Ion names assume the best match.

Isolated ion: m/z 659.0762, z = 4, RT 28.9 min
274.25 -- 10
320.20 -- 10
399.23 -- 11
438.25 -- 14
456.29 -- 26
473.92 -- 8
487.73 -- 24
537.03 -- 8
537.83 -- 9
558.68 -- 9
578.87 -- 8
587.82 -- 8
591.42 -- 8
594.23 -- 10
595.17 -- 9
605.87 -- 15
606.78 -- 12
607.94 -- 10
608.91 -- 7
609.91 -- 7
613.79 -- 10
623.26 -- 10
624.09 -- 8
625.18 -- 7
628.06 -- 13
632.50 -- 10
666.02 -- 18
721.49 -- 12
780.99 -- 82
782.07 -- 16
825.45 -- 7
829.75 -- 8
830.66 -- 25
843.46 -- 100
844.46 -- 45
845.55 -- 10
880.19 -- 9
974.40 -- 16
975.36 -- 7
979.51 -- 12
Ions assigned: 666.02 (y12(2+)) | 780.99 (y14(2+)) | 830.66 (y15(2+)) | 880.19 (y16(2+)) | 974.40 (b9) | 587.82 (b11(2+)) | 721.49 (y13-H2O(2+)) | 975.36 (b9 13C)
Rank 1: K[+8.0142]GHEENGDVVTEPQVAEK[+8.0142]NEANGR[+10.0083]
Assignment confidence: high
Close rivals: -
Bond coverage: 5 of 23; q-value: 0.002; Protein match: ATP-binding cassette sub-family F member 2 (ABCF2, Q9UG63); Location: 25-48; Observed mass: 2632.276 Da

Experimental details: The sample is from Homo sapiens. The sample: strain: RPE-1; material: cell lysate; extract: GFP nanotrap immunoprecipitation; silac channels: GFP (light), GFP-SNX3 (medium), GFP-SNX12 (heavy). The peptides result from digestion with trypsin. Peptides were fragmented with CID and the spectra were recorded on LTQ Orbitrap Velos. Low-resolution MS/MS; allow 0.5 m/z on fragment masses.